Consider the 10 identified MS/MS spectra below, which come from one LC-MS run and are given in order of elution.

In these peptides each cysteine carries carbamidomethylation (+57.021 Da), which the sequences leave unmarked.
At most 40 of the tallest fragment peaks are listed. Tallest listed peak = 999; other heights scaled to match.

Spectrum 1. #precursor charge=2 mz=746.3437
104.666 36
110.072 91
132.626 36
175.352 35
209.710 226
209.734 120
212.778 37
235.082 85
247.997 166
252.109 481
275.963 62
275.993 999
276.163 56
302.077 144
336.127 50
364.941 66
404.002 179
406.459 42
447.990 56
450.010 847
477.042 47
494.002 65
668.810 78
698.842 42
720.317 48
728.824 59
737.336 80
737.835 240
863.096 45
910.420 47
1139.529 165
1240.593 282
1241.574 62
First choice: NHTTQSEYENLR
Estimated probability: 0.90
Fragment annotation: 252.11 -> b2 | 1240.59 -> y10 | 737.84 -> prec-17(2+) | 1139.53 -> y9 | 110.07 -> Imm-H | 235.08 -> b2-17 | 737.34 -> prec-18(2+) | 336.13 -> b3-17 | 910.42 -> y7

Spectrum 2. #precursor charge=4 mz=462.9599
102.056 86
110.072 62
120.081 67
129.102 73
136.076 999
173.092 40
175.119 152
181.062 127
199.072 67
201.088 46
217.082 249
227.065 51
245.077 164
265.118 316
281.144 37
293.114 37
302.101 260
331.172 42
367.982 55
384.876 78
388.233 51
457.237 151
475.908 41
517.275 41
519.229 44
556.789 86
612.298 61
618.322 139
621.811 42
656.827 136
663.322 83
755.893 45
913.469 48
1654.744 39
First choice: YEDEAEAQHLECAKR
Estimated probability: 0.90
Fragment annotation: 136.08 -> Imm-Y | 265.12 -> a2 | 217.08 -> internal ED-28 | 245.08 -> internal ED | 175.12 -> y1 | 457.24 -> y7(2+) | 656.83 -> y11(2+) | 556.79 -> y9(2+) | 102.06 -> Imm-E | 663.32 -> y5 | 110.07 -> Imm-H | 612.30 -> y10-18(2+) | 227.07 -> internal ED-18 | 913.47 -> y7 | 201.09 -> internal EA | 173.09 -> internal EA-28 | 293.11 -> b2

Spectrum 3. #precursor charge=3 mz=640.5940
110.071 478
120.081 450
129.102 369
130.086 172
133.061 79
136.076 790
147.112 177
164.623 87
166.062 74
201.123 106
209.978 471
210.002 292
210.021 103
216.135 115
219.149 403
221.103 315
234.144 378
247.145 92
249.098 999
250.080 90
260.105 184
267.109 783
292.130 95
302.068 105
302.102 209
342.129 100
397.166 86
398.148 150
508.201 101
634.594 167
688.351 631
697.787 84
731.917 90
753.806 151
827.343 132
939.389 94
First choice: EHMQYCMDHPDEISK
Estimated probability: 0.90
Fragment annotation: 249.10 -> b2-18 | 136.08 -> Imm-Y | 267.11 -> b2 | 688.35 -> y6 | 110.07 -> Imm-H | 234.14 -> y2 | 129.10 -> y1-18 | 260.11 -> internal MQ | 147.11 -> y1 | 130.09 -> y1-17 | 634.59 -> prec-18(3+) | 398.15 -> b3 | 827.34 -> y13(2+) | 216.14 -> y2-18 | 201.12 -> internal IS | 508.20 -> b4-18 | 342.13 -> internal PDE | 292.13 -> internal QY | 397.17 -> internal HMQ | 697.79 -> y11(2+)

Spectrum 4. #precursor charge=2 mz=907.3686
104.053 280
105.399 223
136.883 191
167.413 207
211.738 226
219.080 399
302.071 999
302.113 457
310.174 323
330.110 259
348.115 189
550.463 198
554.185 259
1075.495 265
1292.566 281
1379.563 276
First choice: MSESSGCTGSDLYEYK
Estimated probability: 0.90
Fragment annotation: 219.08 -> b2 | 310.17 -> y2 | 1292.57 -> y11 | 104.05 -> Imm-M | 1379.56 -> y12 | 1075.50 -> y9 | 330.11 -> b3-18 | 348.12 -> b3

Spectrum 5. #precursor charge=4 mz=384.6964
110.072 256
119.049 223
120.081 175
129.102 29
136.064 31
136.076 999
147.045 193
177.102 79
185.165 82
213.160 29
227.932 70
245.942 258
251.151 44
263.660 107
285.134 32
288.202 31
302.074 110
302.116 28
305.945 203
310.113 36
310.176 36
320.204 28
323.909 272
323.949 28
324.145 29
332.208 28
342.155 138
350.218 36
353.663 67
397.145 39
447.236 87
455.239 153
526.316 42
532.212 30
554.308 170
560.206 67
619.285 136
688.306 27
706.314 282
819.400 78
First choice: YGFHLVLSGDHYK
Estimated probability: 0.90
Fragment annotation: 136.08 -> Imm-Y | 706.31 -> y6 | 110.07 -> Imm-H | 120.08 -> Imm-F | 455.24 -> internal GFHL | 342.16 -> internal GFH | 619.29 -> y5 | 447.24 -> y3 | 185.17 -> internal LV-28 | 819.40 -> y7 | 353.66 -> y6(2+) | 251.15 -> internal HL | 397.15 -> internal SGDH | 310.18 -> y2 | 310.11 -> internal GDH | 350.22 -> internal HLV | 285.13 -> internal FH | 129.10 -> y1-18 | 213.16 -> internal LV | 688.31 -> y6-18

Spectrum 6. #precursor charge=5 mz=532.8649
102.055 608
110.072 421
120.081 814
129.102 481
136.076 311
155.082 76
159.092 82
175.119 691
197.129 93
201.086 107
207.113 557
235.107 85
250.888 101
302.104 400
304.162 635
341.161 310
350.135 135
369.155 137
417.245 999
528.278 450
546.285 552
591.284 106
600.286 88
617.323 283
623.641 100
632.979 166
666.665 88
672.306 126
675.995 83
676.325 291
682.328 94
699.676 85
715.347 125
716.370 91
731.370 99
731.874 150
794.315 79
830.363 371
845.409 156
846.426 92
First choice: EALKQTEFHDPVRESFEAELER
Estimated probability: 0.90
Fragment annotation: 417.25 -> y3 | 120.08 -> Imm-F | 175.12 -> y1 | 304.16 -> y2 | 102.06 -> a1 | 207.11 -> internal SF-28 | 546.29 -> y4 | 528.28 -> y4-18 | 110.07 -> Imm-H | 617.32 -> y5 | 731.87 -> y12(2+) isotope | 201.09 -> b2 | 591.28 -> b10-18(2+) | 731.37 -> y12(2+) | 197.13 -> internal PV | 716.37 -> internal PVRESF | 600.29 -> b10(2+) | 235.11 -> internal SF

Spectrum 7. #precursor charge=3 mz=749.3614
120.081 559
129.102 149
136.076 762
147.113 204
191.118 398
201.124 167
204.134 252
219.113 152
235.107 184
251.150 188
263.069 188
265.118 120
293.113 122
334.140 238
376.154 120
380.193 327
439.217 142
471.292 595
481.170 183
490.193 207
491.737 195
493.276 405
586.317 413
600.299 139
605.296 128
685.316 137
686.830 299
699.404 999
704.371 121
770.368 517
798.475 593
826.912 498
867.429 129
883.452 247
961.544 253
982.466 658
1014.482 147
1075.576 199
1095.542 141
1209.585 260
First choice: AFDM(ox)ILGISLSENREDYEK
Estimated probability: 0.90
Fragment annotation: 136.08 -> Imm-Y | 120.08 -> Imm-F | 770.37 -> y13(2+) | 826.91 -> y14(2+) | 191.12 -> a2 | 883.45 -> y15(2+) | 334.14 -> b3 | 147.11 -> y1 | 481.17 -> b4 | 219.11 -> b2 | 129.10 -> y1-18 | 1014.48 -> y17(2+) | 439.22 -> y3 | 685.32 -> y11(2+) | 376.15 -> internal DM(ox)I

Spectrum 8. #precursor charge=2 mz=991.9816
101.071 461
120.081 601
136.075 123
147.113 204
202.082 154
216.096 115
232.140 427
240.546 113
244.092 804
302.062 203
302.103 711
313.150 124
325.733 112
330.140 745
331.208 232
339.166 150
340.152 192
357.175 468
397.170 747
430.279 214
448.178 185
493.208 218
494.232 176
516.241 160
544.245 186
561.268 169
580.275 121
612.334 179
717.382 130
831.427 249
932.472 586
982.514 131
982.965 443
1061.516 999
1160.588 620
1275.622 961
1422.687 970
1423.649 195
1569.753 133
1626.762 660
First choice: QDIGFFDVETNTGEVVGR
Estimated probability: 0.90
Fragment annotation: 1061.52 -> y10 | 1422.69 -> y13 | 1275.62 -> y12 | 244.09 -> b2 | 397.17 -> b4-17 | 1626.76 -> y15 | 1160.59 -> y11 | 120.08 -> Imm-F | 932.47 -> y9 | 357.18 -> b3 | 101.07 -> a1 | 982.97 -> prec-18(2+) | 232.14 -> y2 | 831.43 -> y8 | 331.21 -> y3 | 430.28 -> y4 | 340.15 -> b3-17 | 544.25 -> b5-17 | 561.27 -> b5 | 339.17 -> b3-18 | 1569.75 -> y14 | 717.38 -> y7 | 216.10 -> a2

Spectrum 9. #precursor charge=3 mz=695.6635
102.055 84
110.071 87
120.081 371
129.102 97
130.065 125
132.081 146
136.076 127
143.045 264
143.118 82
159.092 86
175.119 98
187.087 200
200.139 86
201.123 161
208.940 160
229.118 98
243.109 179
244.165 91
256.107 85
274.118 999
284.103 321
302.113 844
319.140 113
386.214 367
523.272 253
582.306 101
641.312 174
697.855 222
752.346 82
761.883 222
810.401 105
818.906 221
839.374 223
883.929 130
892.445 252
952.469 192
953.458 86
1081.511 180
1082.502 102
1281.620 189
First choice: DWFNGALSLELSNDHPNR
Estimated probability: 0.99
Fragment annotation: 274.12 -> a2 | 302.11 -> b2 | 120.08 -> Imm-F | 386.21 -> y3 | 284.10 -> b2-18 | 523.27 -> y4 | 892.45 -> y16(2+) | 839.37 -> y7 | 697.86 -> y12(2+) | 761.88 -> y14(2+) | 818.91 -> y15(2+) | 952.47 -> y8 | 1281.62 -> y11 | 1081.51 -> y9 | 243.11 -> internal NGA | 641.31 -> y11(2+) | 201.12 -> internal LS | 883.93 -> y16-17(2+) | 319.14 -> internal FNG | 810.40 -> y15-17(2+) | 175.12 -> y1 | 110.07 -> Imm-H | 159.09 -> Imm-W | 102.06 -> Imm-E | 752.35 -> y6

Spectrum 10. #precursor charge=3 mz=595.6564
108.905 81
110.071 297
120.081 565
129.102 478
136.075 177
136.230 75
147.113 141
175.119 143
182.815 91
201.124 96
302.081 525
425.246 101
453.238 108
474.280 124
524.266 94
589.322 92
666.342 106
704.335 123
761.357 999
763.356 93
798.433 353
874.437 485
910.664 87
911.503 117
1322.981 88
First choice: VKDGDLGLLLGDDWIR
Estimated probability: 0.90
Fragment annotation: 761.36 -> y6 | 874.44 -> y7 | 798.43 -> b8 | 175.12 -> y1 | 474.28 -> y3 | 704.34 -> y5 | 911.50 -> b9

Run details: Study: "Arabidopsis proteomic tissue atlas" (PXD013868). The sample derives from Arabidopsis thaliana. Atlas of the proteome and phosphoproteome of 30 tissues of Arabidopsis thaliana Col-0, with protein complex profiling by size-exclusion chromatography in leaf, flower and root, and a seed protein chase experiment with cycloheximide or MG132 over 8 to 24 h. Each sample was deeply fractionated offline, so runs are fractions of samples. Conditions of this sample: strain: Columbia-0; genotype: wild type. Peptides were produced with trypsin as the protease. Instrument: Q Exactive HF, HCD.